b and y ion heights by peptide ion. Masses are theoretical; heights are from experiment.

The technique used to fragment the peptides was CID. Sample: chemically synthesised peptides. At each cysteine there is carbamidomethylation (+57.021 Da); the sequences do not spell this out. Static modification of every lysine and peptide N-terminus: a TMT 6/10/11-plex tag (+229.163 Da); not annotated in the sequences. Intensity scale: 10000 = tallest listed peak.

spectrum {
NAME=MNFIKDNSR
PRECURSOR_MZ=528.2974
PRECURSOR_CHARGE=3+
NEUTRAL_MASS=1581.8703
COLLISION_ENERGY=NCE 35
MZ	rel_int	annotation
175.12	600	y(1)
262.15	200	y(2)
376.19	6001	y(3)
475.25	800	b(2)
481.29	300	y(6)^2
491.22	100	y(4)
546.84	1500	b(5)^2
554.82	500	y(7)^2
604.35	10000	b(6)^2
611.84	1200	y(8)^2
622.32	1899	b(3)
661.37	1100	b(7)^2
704.89	2600	b(8)^2
735.41	300	b(4)
848.48	200	y(5)
}

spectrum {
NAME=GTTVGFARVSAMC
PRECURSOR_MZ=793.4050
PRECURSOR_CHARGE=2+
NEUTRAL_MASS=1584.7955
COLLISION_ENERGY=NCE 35
MZ	rel_int	annotation
287.19	700	b(1)
310.09	1200	y(2)
381.13	100	y(3)
388.24	1400	b(2)
468.16	300	y(4)
471.22	900	y(8)^2
489.29	2700	b(3)
499.73	100	y(9)^2
510.30	3501	b(8)^2
549.27	200	y(10)^2
559.83	1100	b(9)^2
567.23	400	y(5)
588.36	4199	b(4)
599.79	200	y(11)^2
603.35	2500	b(10)^2
638.86	7002	b(11)^2
645.38	4199	b(5)
650.31	400	y(12)^2
704.38	10000	b(12)^2
723.33	1600	y(6)
863.48	2300	b(7)
941.43	1100	y(8)
998.45	6899	y(9)
1019.58	400	b(8)
1097.52	2400	y(10)
1118.65	600	b(9)
1198.57	2400	y(11)
1205.68	300	b(10)
1276.72	700	b(11)
1299.62	1200	y(12)
1407.76	500	b(12)
}

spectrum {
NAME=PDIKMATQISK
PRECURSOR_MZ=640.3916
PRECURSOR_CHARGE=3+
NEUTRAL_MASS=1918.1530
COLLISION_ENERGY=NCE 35
MZ	rel_int	annotation
376.28	800	y(1)
442.25	4800	b(2)
456.80	1300	b(4)^2
463.31	3000	y(2)
522.32	1300	b(5)^2
555.33	400	b(3)
557.84	2400	b(6)^2
576.39	1899	y(3)
608.36	1500	b(7)^2
672.39	4099	b(8)^2
682.92	1100	y(8)^2
704.45	1100	y(4)
728.93	2700	b(9)^2
739.46	10000	y(9)^2
772.45	700	b(10)^2
796.98	500	y(10)^2
805.50	1700	y(5)
876.54	900	y(6)
1007.58	600	y(7)
1114.67	200	b(6)
}

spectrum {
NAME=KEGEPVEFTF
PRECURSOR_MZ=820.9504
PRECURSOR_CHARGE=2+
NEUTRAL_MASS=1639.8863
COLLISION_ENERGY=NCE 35
MZ	rel_int	annotation
500.30	1100	b(5)^2
549.83	2300	b(6)^2
587.43	400	b(1)
614.35	10000	b(7)^2
687.89	7900	b(8)^2
716.47	3000	b(2)
738.41	5601	b(9)^2
739.37	1500	y(6)
773.49	300	b(3)
902.53	3000	b(4)
1098.66	800	b(6)
1227.70	700	b(7)
1374.77	200	b(8)
}

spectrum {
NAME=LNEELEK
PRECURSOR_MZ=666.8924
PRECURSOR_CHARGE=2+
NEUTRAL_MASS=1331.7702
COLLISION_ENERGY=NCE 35
MZ	rel_int	annotation
343.25	4500	b(1)
376.28	10000	y(1)
457.30	3401	b(2)
495.77	100	y(6)^2
505.32	4399	y(2)
586.34	7598	b(3)
618.40	8198	y(3)
715.38	7798	b(4)
747.45	6899	y(4)
828.47	3899	b(5)
876.49	3301	y(5)
957.51	7798	b(6)
990.53	8701	y(6)
}

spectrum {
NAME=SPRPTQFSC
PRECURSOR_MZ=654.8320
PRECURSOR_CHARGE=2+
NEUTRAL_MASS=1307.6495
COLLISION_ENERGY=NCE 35
MZ	rel_int	annotation
266.08	2100	y(2)
317.20	2700	b(1)
384.73	400	b(5)^2
413.15	1000	y(3)
414.26	300	b(2)
448.21	200	y(7)^2
448.76	1600	b(6)^2
496.73	300	y(8)^2
522.30	3799	b(7)^2
541.21	500	y(4)
565.81	10000	b(8)^2
570.36	2600	b(3)
642.26	300	y(5)
667.41	400	b(4)
739.31	2800	y(6)
768.46	500	b(5)
895.41	200	y(7)
896.52	1200	b(6)
992.46	6499	y(8)
1043.58	1500	b(7)
1130.62	1000	b(8)
}

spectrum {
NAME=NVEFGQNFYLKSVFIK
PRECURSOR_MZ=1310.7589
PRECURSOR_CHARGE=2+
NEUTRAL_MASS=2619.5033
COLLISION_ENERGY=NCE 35
MZ	rel_int	annotation
376.28	625	y(1)
443.28	208	b(2)
489.36	833	y(2)
572.32	833	b(3)
636.43	1666	y(3)
719.39	625	b(4)
735.50	208	y(4)
776.41	417	b(5)
802.00	417	y(9)^2
822.53	1042	y(5)
859.03	417	y(10)^2
900.00	1250	b(11)^2
904.47	417	b(6)
943.51	417	b(12)^2
951.57	833	y(12)^2
993.05	1042	b(13)^2
1018.52	1666	b(7)
1025.10	1042	y(13)^2
1066.58	2291	b(14)^2
1089.62	625	y(14)^2
1123.12	2291	b(15)^2
1139.16	833	y(15)^2
1165.58	2500	b(8)
1179.79	2500	y(6)
1292.87	10000	y(7)
1328.65	1459	b(9)
1441.73	1042	b(10)
1455.93	833	y(8)
1603.00	1042	y(9)
1717.05	833	y(10)
1798.99	833	b(11)
1886.02	1250	b(12)
1902.13	625	y(12)
1985.09	625	b(13)
}